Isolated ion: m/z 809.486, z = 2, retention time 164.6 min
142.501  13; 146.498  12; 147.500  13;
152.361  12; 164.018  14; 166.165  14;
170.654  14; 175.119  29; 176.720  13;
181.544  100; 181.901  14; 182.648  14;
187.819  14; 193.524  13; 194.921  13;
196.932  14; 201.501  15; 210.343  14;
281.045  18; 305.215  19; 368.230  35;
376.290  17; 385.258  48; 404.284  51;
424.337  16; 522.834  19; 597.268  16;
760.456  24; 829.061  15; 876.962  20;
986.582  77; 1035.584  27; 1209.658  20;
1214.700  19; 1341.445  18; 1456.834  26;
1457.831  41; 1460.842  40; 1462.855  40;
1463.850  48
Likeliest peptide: [TMTpro]-VLDQFQVVPLR (prob. 0.99)
PTMs: a TMTpro tag on the N-terminus | Elemental formula: C69[13C]7H125N17[15N]2O19 | Monoisotopic mass: 1616.9575 Da | Matched intensity: 35% | Source protein: VPS10 domain-containing receptor SorCS2 (Sorcs2, Q9EPR5) | Neutral mass: 1616.957 Da
Fragment assignments: 986.582: y8 | 404.284: b1 | 385.258: y3 | 368.230: y3-NH3 | 175.119: y1 | 1035.584: b6 | 760.456: b4 | 305.215: whole tag | 1214.700: y10 | 376.290: a1

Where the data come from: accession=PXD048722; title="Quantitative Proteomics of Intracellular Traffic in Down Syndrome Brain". Sample species: Mus musculus. Conditions of this sample: strain: Ts65Dn x B6C3F1 offspring; material: cerebral cortex synaptic fraction; extract: Triton-insoluble synaptic fraction. Protease used: trypsin. Instrument of acquisition: Orbitrap Fusion.